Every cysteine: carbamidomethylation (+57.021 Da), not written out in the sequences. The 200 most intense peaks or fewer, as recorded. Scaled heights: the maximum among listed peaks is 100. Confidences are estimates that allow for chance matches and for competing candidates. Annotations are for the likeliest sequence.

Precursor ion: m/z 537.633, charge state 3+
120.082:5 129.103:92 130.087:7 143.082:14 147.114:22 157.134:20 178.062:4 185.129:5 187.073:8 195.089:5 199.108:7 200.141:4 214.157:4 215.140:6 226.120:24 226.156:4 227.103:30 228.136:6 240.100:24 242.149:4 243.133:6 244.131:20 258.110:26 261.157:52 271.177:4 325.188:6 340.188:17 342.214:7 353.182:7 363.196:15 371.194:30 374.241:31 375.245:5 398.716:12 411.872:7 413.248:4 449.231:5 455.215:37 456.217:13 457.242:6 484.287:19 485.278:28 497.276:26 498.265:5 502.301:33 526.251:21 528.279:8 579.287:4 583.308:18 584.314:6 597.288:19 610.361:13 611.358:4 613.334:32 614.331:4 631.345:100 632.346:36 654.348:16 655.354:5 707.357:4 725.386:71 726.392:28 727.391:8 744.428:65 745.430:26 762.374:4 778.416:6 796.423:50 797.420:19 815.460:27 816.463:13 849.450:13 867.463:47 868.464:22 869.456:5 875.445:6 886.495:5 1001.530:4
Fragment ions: 147.114 = y_1+, 261.157 = y_2+, 374.241 = y_3+, 502.301 = y_4+, 631.345 = y_5+, 744.428 = y_6+, 815.460 = y_7+, 886.495 = y_8+, 1001.530 = y_9+, 143.082 = b_2+, 271.177 = b_3+, 497.276 = b_5+, 610.361 = b_6+, 725.386 = b_7+, 363.196 = b_7++, 796.423 = b_8+, 398.716 = b_8++, 867.463 = b_9+, 129.103 = y_1-H2O+, 130.087 = y_1-NH3+, 244.131 = y_2-NH3+, 484.287 = y_4-H2O+, 485.278 = y_4-NH3+, 613.334 = y_5-H2O+, 778.416 = b_8-H2O+, 849.450 = b_9-H2O+, 157.134 = internal AI-CO, 185.129 = internal AI, 187.073 = internal DA, 199.108 = internal PE-CO, 200.141 = internal AK, 214.157 = internal QL-CO, 215.140 = internal EI-CO, 226.156 = internal KP, 227.103 = internal PE, 228.136 = internal LN, 240.100 = internal EQ-H2O, 242.149 = internal QL, 243.133 = internal EI, 258.110 = internal EQ, 340.188 = internal PEI, 353.182 = internal IEQ-H2O, 371.194 = internal IEQ, 455.215 = internal PEID, 526.251 = internal PEIDA, 597.288 = internal PEIDAA, 375.245 = y_3+ 13C, 456.217 = internal PEID 13C, 632.346 = y_5+ 13C, 726.392 = b_7+ 13C, 727.391 = b_7+ 13C2, 745.430 = y_6+ 13C, 797.420 = b_8+ 13C, 816.463 = y_7+ 13C, 868.464 = b_9+ 13C
Putative peptide: AAKPEIDAAIEQLNK (confidence 99%)
Chemical formula: C70H119N19O24
Calculated monoisotopic mass: 1609.8675 Da
Intensity explained: 89%
Bond coverage: 12 of 14
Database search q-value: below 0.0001
Neutral mass: 1609.877 Da

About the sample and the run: Sampled organism(s): Arabidopsis thaliana. Experimental condition: strain: Col-0; genotype: wild type; material: seedlings (cotyledons); treatment: lincomycin; time: 6 days after sowing; extract: soluble protein fraction. Enzyme used for proteolysis: trypsin. Measured on Q Exactive.